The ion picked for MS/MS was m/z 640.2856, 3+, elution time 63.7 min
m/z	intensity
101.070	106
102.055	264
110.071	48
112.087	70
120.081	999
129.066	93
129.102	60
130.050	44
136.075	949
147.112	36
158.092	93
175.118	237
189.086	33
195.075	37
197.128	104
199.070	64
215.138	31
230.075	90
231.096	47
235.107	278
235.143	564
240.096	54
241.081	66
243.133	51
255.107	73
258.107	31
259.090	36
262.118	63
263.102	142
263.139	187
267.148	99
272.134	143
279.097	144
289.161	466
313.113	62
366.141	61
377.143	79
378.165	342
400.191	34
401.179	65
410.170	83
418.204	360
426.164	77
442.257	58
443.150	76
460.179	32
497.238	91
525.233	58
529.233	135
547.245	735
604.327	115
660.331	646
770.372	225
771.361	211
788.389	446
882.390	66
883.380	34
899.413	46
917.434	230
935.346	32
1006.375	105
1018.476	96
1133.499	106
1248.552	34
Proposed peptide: VYDFFNDTEQLEENR (confidence 99%)
PTMs: none; Molecular formula: C84H119N21O31; Calculated monoisotopic mass: 1917.8381 Da; Precursor error: -1.6 ppm; Share of listed intensity explained: 85%; Bond coverage: 12 of 14; Residues the ladder does not order: V1-Y2, F5-N6
Fragment matches: 101.07 Q immonium; 102.06 E immonium; 112.09 R-NH3 immonium; 120.08 F immonium; 136.08 Y immonium; 158.09 y1-NH3; 175.12 y1; 215.14 int(LE-CO); 230.08 int(ND); 231.10 int(TE); 235.11 int(DF-CO); 235.14 a2; 240.10 int(EQ-H2O); 241.08 int(EE-H2O); 243.13 int(LE); 258.11 int(EQ); 259.09 int(EE); 262.12 int(FN); 263.10 int(DF); 263.14 b2; 272.13 y2-NH3; 279.10 int(YD); 289.16 y2; 377.14 int(FND); 378.17 b3; 400.19 y3-H2O; 401.18 y3-NH3; 410.17 int(DFF); 418.20 y3; 426.16 int(YDF); 497.24 a4; 525.23 b4; 529.23 y4-H2O; 547.25 y4; 660.33 y5; 770.37 y6-H2O; 788.39 y6; 899.41 y7-H2O; 917.43 y7; 1018.48 y8; 1133.50 y9

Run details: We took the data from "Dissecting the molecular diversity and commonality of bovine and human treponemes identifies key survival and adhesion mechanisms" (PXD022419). Conditions of this sample: material: cell pellet. Cleavage enzyme: trypsin. MS instrument: Q Exactive.